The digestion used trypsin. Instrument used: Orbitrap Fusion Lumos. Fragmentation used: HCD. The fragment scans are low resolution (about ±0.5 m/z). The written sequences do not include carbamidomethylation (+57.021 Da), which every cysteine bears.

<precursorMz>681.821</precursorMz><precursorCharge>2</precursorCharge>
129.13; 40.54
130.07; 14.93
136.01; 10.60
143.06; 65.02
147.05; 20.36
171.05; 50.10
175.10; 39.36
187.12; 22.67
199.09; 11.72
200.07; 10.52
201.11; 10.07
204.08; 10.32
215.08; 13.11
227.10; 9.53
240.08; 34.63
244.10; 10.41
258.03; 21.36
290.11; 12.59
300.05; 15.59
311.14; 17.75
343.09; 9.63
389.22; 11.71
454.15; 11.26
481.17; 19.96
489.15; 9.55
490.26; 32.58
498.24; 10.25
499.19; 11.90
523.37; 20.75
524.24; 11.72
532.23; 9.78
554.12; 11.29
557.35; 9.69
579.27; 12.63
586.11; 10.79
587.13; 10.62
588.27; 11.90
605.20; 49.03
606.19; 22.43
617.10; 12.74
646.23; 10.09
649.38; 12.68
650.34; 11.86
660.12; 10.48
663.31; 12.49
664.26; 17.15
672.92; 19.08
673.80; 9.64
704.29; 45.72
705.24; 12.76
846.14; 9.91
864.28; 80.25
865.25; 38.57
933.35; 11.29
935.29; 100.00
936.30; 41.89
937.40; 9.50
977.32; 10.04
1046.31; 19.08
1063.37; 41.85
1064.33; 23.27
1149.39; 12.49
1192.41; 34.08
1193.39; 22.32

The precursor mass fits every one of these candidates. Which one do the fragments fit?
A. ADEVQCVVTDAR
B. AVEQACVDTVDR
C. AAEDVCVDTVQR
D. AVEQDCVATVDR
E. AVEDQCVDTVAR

B fits best. Number of matched b and y ions: 5 for A, 15 for B, 4 for C, 12 for D and 8 for E.

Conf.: secure, 99%
Fragment annotation: y8+ (935.29), y7+ (864.28), a2+ (143.06), b2+ (171.05), y5+ (605.20), y6+ (704.29), y8+ 13C (936.30), y9+ (1063.37), y1+ (175.10), y7+ 13C (865.25), y10+ (1192.41), y4+ (490.26), y9+ 13C (1064.33), y5+ 13C (606.19), y10+ 13C (1193.39), b5-H2O+ (481.17), parent-H2O++ (672.92), b3+ (300.05), y6+ 13C (705.24), y2+ (290.11), b5+ (499.19), y3+ (389.22), y11++ (646.23), y9++ (532.23)